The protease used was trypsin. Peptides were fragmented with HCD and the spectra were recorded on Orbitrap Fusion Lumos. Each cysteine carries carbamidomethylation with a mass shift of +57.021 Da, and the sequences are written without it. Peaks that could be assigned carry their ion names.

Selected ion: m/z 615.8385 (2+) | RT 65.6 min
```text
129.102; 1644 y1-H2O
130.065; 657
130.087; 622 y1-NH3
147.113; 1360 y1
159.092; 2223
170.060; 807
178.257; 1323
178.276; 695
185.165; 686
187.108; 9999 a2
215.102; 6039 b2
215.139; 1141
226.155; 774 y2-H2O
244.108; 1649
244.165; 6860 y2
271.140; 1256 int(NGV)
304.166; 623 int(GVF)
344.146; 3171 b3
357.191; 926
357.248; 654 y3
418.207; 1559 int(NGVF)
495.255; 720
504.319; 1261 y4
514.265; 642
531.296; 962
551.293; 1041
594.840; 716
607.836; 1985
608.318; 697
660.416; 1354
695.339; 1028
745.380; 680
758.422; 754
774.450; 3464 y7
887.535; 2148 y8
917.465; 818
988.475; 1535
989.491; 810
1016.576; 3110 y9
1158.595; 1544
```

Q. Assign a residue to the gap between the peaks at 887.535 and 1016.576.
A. A residue mass of 129.043, that of glutamate (E), matches the observed gap of 129.041.

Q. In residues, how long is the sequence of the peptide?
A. Its length is 11 residues.

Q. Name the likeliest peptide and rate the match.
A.
* DVEINGVFIPK: 99%